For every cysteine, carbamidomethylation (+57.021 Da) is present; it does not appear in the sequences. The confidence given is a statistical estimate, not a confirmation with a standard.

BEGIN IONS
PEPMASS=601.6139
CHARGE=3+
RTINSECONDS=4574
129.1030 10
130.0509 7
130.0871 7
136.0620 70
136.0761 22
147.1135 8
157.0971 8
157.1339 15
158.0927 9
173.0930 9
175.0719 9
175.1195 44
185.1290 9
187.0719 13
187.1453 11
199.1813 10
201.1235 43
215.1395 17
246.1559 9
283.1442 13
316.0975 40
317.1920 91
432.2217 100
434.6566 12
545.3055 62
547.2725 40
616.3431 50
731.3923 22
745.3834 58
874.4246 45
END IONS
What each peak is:
mz,ion
175.1195,y(1)
246.1559,y(2)
317.1920,y(3)
432.2217,y(4)
545.3055,y(5)
616.3431,y(6)
745.3834,y(7)
874.4246,y(8)
158.0927,y(1)-NH3
316.0975,b(3)-H2O
175.0719,a(2)
157.1339,int. AI-CO
173.0930,int. AT
185.1290,int. AI
187.0719,int. DA
187.1453,int. TL-CO
215.1395,int. TL
136.0761,Imm-Y
Ranked matches:
1. DSMFYATLEEAIDAAR - confident
PTMs: none
Monoisotopic mass: 1801.8193 Da
Cleavages seen: 8 of 15
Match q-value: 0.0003
Neutral mass: 1801.820 Da

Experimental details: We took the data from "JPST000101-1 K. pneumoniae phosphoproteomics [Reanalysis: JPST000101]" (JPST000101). Taxonomy: Klebsiella pneumoniae. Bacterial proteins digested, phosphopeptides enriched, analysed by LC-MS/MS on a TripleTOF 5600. Recorded for this sample: extract: phosphopeptide enrichment. Proteolysis: trypsin. Measured on TripleTOF 5600.